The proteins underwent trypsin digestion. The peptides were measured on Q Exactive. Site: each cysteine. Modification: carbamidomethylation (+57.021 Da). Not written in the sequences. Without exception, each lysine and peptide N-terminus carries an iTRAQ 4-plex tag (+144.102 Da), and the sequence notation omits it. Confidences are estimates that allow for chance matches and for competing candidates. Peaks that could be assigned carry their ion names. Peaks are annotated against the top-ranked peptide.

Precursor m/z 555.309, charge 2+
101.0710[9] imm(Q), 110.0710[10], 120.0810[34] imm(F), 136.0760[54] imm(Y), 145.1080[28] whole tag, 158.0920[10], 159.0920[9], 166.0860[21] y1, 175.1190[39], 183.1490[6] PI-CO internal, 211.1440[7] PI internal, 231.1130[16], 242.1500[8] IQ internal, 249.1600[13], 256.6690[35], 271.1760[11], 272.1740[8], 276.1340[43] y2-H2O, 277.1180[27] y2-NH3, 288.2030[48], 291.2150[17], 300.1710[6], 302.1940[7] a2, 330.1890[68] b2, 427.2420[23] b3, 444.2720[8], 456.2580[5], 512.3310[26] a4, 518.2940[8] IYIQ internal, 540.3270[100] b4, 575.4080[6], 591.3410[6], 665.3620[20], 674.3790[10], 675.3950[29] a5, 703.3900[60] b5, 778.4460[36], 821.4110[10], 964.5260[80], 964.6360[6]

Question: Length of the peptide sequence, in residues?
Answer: The peptide is 8 residues long.

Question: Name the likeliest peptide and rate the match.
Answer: {"GQPIYIQF": "confident, 98%"}

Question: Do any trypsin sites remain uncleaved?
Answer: Missed sites: 0.